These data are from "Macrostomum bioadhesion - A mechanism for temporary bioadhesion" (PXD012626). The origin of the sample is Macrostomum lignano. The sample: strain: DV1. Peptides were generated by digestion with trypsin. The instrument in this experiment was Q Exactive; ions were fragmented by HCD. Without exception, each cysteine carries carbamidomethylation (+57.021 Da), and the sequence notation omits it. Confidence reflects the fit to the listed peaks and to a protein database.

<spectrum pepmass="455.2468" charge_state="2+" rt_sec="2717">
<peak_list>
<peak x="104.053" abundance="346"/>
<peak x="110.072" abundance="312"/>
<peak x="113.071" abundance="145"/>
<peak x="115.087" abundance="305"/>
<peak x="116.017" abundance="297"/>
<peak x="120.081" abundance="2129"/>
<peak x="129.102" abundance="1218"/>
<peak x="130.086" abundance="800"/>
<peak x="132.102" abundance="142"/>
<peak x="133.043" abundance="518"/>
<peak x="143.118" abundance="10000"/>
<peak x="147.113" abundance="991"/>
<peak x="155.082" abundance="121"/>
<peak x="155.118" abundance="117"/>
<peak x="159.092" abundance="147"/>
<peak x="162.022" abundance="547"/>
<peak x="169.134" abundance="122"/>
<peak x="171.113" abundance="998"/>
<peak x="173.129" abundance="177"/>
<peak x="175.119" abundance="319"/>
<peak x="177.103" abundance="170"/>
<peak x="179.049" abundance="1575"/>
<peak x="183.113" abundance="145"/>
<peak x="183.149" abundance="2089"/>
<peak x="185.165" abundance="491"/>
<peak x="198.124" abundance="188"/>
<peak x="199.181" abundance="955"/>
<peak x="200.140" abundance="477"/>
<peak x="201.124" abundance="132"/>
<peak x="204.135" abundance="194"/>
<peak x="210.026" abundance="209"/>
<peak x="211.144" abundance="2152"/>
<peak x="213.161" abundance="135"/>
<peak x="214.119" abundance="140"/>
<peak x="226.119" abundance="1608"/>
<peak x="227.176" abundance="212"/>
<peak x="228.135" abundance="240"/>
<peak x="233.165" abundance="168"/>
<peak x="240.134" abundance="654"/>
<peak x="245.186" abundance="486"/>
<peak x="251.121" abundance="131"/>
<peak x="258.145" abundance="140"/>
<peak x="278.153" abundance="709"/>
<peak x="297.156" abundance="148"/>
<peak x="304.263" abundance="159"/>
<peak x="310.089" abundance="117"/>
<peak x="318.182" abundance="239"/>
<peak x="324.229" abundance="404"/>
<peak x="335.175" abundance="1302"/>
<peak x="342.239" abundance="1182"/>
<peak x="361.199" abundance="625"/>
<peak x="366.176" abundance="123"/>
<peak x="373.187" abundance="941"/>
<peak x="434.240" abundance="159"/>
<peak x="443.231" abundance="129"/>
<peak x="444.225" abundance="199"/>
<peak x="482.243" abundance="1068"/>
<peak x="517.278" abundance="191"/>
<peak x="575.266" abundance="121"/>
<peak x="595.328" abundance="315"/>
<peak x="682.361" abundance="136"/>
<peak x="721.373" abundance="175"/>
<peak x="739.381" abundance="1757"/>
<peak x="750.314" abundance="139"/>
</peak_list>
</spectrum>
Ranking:
1) GIGSLFGMK, probability 99%
Chemical formula: C41H68N10O11S | Calculated mass: 908.4790 Da | Precursor mass error: +0.1 ppm | Explained intensity: 57% | Cleavages seen: 7 of 8 | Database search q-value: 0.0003
Peak labels: y1 147.113; y2 278.153; y3 335.175; y4 482.243; y5 595.328; y6 682.361; y7 739.381; b2 171.113; b3 228.135; y1-H2O 129.102; y1-NH3 130.086; y7-H2O 721.373; b4-H2O 297.156; a2 143.118; a3 200.140; SL-CO internal 173.129; SL-H2O internal 183.113; SL internal 201.124; IGS-H2O internal 240.134; IGS internal 258.145; LFG internal 318.182; Imm-M 104.053; Imm-F 120.081